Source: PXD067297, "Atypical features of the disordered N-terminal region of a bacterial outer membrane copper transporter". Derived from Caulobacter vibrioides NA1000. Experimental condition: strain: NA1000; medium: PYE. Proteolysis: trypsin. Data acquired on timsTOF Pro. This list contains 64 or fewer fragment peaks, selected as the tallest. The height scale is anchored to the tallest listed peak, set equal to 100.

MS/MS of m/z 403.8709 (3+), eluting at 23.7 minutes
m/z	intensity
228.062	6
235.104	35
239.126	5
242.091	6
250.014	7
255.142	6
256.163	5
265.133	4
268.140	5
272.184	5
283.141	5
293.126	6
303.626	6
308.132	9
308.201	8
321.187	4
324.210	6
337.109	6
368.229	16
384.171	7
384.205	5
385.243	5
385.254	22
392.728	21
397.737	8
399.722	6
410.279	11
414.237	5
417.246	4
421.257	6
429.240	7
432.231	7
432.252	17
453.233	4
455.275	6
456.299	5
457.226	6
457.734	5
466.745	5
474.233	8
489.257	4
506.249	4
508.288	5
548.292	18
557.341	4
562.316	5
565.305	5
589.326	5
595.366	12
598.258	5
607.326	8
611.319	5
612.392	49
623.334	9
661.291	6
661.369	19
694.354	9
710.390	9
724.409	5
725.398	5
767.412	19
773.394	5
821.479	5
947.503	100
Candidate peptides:
1. DFYGDARPIR 90%
Molecular formula: C54H80N16O16; Monoisotopic mass: 1208.5938 Da; Matched intensity: 45%; Backbone bonds with an ion: 4 of 9; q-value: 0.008; Protein match: Beta/gamma crystallin family protein (CCNA_01075, A0A0H3C5H4); Protein positions: 67-76; Organism: Caulobacter vibrioides
Interpreted peaks: [(385.254, "y3"), (612.392, "y5"), (392.728, "y7++"), (947.503, "y8"), (368.229, "y3-NH3"), (595.366, "y5-NH3"), (710.390, "y6-NH3"), (767.412, "y7-NH3"), (384.205, "y7-NH3++"), (235.104, "a2")]